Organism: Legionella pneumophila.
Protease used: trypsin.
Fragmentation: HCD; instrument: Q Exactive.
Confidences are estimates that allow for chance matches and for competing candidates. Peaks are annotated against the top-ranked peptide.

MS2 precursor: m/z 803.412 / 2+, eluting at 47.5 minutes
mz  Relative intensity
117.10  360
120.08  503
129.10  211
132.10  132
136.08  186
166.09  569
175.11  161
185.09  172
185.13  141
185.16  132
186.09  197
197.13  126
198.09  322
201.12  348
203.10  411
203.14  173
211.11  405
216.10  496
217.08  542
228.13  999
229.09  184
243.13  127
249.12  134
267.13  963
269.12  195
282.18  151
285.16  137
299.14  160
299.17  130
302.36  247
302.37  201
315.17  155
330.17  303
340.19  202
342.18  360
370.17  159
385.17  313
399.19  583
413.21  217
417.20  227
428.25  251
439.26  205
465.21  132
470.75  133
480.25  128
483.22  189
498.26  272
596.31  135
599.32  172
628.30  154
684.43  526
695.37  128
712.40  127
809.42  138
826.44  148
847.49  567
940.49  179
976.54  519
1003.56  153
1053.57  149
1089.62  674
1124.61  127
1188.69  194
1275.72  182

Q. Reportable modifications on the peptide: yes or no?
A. The answer is no.

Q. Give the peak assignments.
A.
120.08 → Imm-F
166.09 → y1
211.11 → b2-NH3
228.13 → b2
249.12 → y2-H2O
267.13 → y2
285.16 → b3
299.17 → int. NLA
315.17 → int. NSL
342.18 → int. INN
413.21 → int. NNLA
428.25 → int. NSLI
599.32 → b6
695.37 → b7-NH3
712.40 → b7
809.42 → b8-NH3
826.44 → b8
940.49 → b9
1053.57 → b10
1124.61 → b11

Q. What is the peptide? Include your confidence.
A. VQGNSLINNLANTTF
ID confidence: fairly high, 90%

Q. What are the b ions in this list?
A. b2, b3, b6, b7, b8, b9, b10 and b11.

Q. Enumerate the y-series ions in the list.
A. y1 and y2.